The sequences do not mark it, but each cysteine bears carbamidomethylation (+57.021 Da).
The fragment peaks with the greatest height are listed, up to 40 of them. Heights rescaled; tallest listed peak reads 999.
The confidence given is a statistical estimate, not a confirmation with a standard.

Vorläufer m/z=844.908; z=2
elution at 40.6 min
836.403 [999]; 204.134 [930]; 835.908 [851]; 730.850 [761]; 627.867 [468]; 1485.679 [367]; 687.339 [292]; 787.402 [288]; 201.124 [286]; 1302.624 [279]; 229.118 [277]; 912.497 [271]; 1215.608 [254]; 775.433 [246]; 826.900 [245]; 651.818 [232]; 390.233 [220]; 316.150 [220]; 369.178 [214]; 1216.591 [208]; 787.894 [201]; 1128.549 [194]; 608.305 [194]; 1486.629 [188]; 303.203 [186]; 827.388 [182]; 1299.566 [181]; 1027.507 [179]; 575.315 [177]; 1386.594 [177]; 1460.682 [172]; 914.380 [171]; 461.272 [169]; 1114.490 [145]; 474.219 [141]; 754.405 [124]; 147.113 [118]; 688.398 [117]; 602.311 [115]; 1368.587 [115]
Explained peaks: y1 147.113, a2 201.124, y2 204.134, b2 229.118, y3 303.203, b3 316.150, b4-H2O 369.178, y4 390.233, y5 461.272, b5 474.219, y6 575.315, y12++ 608.305, y13++ 651.818, y14++ 687.339, y7 688.398, y15++ 730.850, y8 775.433, y16++ 787.402, precursor-H2O++ 835.908, precursor-NH3++ 836.403, y9 912.497, b9 914.380, y10 1027.507, b11 1114.490, y11 1128.549, y12 1215.608, b13 1299.566, y13 1302.624, b14-H2O 1368.587, b14 1386.594, y15 1460.682, b15 1485.679
Peptide matches:
  DLSASSTDHSLNASVGK (99%)
Elemental formula: C68H113N21O29
Calculated mass: 1687.8013 Da
Intensity explained: 84%
From protein: Peptidyl-prolyl cis-trans isomerase cyp8 (cyp8, Q09928)
Neutral mass: 1687.801 Da
Order not shown by the fragments: none

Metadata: The sample comes from Schizosaccharomyces pombe. The sample: strain: h- cwf28-TAP::KanMX4; genotype: Cwf28 C-terminally TAP-tagged; material: tandem affinity purification eluate from cells; treatment: bait: Cwf28-TAP; medium: YE + 5S, 32 °C; extract: tandem affinity purification, tryptic digest. Digested with trypsin. Fragmentation by HCD; spectra measured on LTQ Orbitrap Elite.